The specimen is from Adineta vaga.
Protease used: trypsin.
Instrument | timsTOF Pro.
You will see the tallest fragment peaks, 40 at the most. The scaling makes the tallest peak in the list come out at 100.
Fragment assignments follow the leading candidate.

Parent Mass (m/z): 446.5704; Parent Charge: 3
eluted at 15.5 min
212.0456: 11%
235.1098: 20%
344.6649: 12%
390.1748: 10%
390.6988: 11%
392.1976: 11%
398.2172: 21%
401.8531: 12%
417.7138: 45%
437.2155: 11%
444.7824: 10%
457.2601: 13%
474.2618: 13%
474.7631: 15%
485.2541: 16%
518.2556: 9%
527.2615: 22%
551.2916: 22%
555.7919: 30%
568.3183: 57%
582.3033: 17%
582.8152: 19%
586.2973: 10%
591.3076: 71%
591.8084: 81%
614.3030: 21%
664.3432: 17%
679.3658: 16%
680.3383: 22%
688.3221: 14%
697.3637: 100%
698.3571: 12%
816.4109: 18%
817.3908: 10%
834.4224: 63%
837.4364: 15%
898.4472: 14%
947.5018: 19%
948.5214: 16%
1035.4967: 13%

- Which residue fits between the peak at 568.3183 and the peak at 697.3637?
  They sit 129.0454 apart, and that matches glutamate (E) (residue mass 129.0426).

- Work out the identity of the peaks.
  398.22 = y3 +NHK, 568.32 = y5 +GL, 697.36 = y6 +E, 834.42 = y7 +H, 417.71 = y7^2, 947.50 = y8 +L, 474.26 = y8^2, 555.79 = y9^2 +Y, 591.31 = y10^2 +A, 551.29 = y5-17, 679.37 = y6-18, 680.34 = y6-17, 816.41 = y7-18, 817.39 = y7-17, 582.30 = y10-18^2, 235.11 = int(AY), 437.22 = int(LHEG), 485.25 = int(AYLH), 474.76 = y8^2+i, 591.81 = y10^2+i

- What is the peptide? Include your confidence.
  GVAYLHEGLNHK
Certainty: very high, 99%

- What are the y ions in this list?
  y3, y5, y6, y7, y8, y9 and y10.

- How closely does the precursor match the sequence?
  Calculated m/z 446.5702 implies an error of +0.4 ppm.